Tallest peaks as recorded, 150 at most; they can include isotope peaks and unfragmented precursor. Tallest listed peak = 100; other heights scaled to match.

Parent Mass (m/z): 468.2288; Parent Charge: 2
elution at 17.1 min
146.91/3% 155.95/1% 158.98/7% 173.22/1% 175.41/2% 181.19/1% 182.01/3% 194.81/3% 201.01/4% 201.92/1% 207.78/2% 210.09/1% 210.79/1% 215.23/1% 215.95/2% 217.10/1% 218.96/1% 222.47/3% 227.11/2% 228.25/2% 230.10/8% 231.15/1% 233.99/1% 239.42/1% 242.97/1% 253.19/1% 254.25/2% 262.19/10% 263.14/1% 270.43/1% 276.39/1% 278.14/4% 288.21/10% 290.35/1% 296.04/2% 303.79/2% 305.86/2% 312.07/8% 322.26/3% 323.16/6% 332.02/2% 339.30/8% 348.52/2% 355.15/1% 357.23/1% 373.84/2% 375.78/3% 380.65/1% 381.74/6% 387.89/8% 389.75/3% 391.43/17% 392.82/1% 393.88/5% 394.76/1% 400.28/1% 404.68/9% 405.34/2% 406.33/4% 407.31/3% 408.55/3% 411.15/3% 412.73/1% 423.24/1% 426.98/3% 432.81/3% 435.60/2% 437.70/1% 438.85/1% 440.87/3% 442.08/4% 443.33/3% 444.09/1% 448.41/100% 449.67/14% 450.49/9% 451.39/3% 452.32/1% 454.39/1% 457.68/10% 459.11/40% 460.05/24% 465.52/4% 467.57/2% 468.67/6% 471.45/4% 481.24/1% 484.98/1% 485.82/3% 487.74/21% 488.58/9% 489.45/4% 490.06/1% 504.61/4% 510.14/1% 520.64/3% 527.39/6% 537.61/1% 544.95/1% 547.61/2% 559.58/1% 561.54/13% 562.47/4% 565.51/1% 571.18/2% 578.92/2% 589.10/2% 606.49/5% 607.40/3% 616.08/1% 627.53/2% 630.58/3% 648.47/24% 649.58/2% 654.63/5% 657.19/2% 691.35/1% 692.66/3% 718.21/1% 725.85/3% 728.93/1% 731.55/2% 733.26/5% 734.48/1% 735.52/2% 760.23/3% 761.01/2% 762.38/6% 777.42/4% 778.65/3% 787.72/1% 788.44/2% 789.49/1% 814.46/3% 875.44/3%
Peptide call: SAESIGESR, confident, 99%
Formula: C36H62N12O17
Calculated mass: 934.4356 Da
Bond coverage: 6 of 8
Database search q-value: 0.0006
Peak labels:
y2 262.19
b3 288.21
y3 391.43
y4 448.41
precursor-H2O^2 459.11
b6-H2O 527.39
y5 561.54
y5 isotope 562.47
y6 648.47
y6 isotope 649.58
y7 777.42

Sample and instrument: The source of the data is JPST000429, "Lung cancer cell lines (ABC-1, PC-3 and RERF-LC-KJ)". Sampled organism(s): Homo sapiens. Experimental condition: strain: ABC-1; material: cells; health: lung adenocarcinoma. The digesting enzyme was trypsin. Acquired on LTQ Orbitrap with CID. Fragments were measured at unit resolution, so match them within 0.5 m/z.